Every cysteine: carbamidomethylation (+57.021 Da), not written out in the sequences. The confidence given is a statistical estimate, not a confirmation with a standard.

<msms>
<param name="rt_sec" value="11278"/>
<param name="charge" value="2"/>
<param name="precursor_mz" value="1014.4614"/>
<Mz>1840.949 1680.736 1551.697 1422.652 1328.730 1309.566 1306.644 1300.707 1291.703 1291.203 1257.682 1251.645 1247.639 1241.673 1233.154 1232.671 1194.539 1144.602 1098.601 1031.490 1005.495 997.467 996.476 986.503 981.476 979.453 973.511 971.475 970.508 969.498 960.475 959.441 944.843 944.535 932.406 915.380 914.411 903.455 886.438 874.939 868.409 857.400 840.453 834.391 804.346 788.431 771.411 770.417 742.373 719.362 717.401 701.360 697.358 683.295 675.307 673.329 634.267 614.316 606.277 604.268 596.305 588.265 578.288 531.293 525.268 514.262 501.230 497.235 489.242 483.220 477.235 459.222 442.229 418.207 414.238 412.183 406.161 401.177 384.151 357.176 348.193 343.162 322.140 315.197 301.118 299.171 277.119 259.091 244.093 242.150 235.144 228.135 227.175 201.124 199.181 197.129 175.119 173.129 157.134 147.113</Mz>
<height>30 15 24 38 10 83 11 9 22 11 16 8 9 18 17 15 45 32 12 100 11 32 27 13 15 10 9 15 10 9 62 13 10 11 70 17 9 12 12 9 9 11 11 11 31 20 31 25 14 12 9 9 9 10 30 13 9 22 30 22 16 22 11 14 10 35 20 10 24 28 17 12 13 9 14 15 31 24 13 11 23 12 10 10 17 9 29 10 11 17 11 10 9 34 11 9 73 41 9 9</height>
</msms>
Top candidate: SLFEEIDYVQEADNAER (confidence 0.98)
Calculated mass: 2026.9120 Da
Precursor error: -1.8 ppm
Intensity explained: 40%
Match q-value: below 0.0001
Neutral mass: 2026.908 Da
Annotation: 173.13 [a2], 175.12 [y1], 201.12 [b2], 228.14 [internal VQ], 259.09 [internal EE], 277.12 [internal FE], 348.19 [b3], 357.18 [internal VQE], 406.16 [internal FEE], 459.22 [b4-18], 477.24 [b4], 489.24 [y4], 588.27 [b5-18], 604.27 [y5], 606.28 [b5], 675.31 [y6], 719.36 [b6], 804.35 [y7], 834.39 [b7], 914.41 [y15^2+], 915.38 [y8-17], 932.41 [y8], 1194.54 [y10], 1309.57 [y11], 1422.65 [y12], 1551.70 [y13], 1680.74 [y14]

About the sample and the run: The study examines how naturally resistant marine Synechococcus cyanobacteria resist infection by specialist and generalist cyanophages, and whether resistance acts outside the cell (blocking entry) or inside it (arrest during infection). Proteomics was run on cyanobacterial cultures infected with cyanophages, plus an uninfected culture. Conditions of this sample: organism: Synechococcus; treatment: cyanophage infection. The digesting enzyme was trypsin. The instrument in this experiment was Q Exactive; ions were fragmented by HCD.